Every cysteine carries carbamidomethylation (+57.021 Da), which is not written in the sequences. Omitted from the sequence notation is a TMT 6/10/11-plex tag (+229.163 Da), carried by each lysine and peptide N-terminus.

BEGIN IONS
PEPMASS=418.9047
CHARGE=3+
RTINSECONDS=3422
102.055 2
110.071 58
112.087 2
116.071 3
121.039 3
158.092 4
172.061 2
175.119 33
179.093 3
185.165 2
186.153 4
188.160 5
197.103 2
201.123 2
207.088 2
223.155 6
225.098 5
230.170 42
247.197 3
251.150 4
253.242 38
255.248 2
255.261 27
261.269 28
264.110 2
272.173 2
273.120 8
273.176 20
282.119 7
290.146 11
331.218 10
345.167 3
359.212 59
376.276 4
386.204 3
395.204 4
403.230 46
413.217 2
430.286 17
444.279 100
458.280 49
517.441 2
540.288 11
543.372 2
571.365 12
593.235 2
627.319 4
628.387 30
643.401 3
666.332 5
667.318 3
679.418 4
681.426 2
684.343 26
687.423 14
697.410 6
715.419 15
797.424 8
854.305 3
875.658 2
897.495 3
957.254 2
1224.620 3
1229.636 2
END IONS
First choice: EVLGSHIDR (confident, 99%)
Modified residues: only the fixed ones
Formula: C51[13C]4H92N15[15N]O17
Share of listed intensity explained: 65%
Neutral mass: 1253.692 Da
Labelled peaks: 102.055 -> imm(E), 110.071 -> imm(H), 112.087 -> imm(R-NH3), 158.092 -> y1-NH3+, 175.119 -> y1+, 197.103 -> int. SH-CO, 207.088 -> int. SH-H2O, 223.155 -> int. HI-CO, 225.098 -> int. SH, 230.170 -> intact tag, 251.150 -> int. HI, 264.110 -> int. GSH-H2O, 273.120 -> y2-NH3+, 282.119 -> int. GSH, 290.146 -> y2+, 331.218 -> a1+, 359.212 -> b1+, 386.204 -> y3-NH3+, 395.204 -> int. LGSH, 403.230 -> y3+, 430.286 -> a2+, 458.280 -> b2+, 540.288 -> y4+, 543.372 -> a3+, 571.365 -> b3+, 627.319 -> y5+, 628.387 -> b4+, 666.332 -> y6-H2O+, 667.318 -> y6-NH3+, 684.343 -> y6+, 687.423 -> a5+, 697.410 -> b5-H2O+, 715.419 -> b5+, 797.424 -> y7+

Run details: Biological source: Mytilus galloprovincialis. The sample: run type: fraction series; material: gills; mixed conditions: control, solvent control (acetone) and TDCPP 10 µg/L at 7 and 28 days; extract: high pH reversed-phase peptide fraction; fraction: fraction 3. Cleavage enzyme: trypsin. Instrument: LTQ Orbitrap Elite.